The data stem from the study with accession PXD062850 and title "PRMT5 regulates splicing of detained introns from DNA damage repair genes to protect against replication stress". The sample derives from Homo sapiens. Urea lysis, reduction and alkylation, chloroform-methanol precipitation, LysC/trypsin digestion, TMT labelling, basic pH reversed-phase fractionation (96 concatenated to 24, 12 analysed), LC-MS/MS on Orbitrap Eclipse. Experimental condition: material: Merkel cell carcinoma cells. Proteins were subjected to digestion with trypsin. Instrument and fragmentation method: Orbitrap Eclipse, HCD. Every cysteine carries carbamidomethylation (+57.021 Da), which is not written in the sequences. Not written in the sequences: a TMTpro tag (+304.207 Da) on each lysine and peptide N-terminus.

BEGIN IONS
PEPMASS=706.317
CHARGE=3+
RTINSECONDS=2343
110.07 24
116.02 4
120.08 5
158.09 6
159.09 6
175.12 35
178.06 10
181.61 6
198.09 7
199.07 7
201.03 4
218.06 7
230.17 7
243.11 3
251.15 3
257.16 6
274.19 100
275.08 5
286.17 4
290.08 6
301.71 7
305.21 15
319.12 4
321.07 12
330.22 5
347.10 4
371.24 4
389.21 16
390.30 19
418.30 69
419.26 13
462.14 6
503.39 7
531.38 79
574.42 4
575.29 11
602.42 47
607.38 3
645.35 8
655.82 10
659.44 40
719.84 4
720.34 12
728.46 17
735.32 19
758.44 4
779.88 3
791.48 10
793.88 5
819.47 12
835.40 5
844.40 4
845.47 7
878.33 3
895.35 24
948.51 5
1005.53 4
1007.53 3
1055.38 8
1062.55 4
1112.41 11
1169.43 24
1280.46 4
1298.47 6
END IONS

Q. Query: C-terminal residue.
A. R (arginine).

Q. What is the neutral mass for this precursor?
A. Neutral mass = 3 × (m/z − 1.00728) = 2115.929 Da.

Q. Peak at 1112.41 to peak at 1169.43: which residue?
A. The gap comes to 57.02. The residue that fits is glycine (G), residue mass 57.02.

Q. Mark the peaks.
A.
m/z 175.12: y1
m/z 274.19: y2
m/z 389.21: y3
m/z 575.29: y4
m/z 735.32: y5
m/z 895.35: y6
m/z 1055.38: y7
m/z 1112.41: y8
m/z 1169.43: y9
m/z 1298.47: y10
m/z 418.30: b1
m/z 531.38: b2
m/z 602.42: b3
m/z 659.44: b4
m/z 819.47: b5
m/z 948.51: b6
m/z 1005.53: b7
m/z 1062.55: b8
m/z 158.09: y1-17
m/z 257.16: y2-17
m/z 878.33: y6-17
m/z 1280.46: y10-18
m/z 390.30: a1
m/z 503.39: a2
m/z 574.42: a3
m/z 791.48: a5
m/z 218.06: internal GC
m/z 275.08: internal GGC
m/z 290.08: internal CE
m/z 321.07: internal CC
m/z 347.10: internal GCE
m/z 462.14: internal CWD
m/z 159.09: Imm-W
m/z 305.21: whole tag

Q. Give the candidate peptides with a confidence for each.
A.
1. LLAGCEGGCCCWDVR - 99%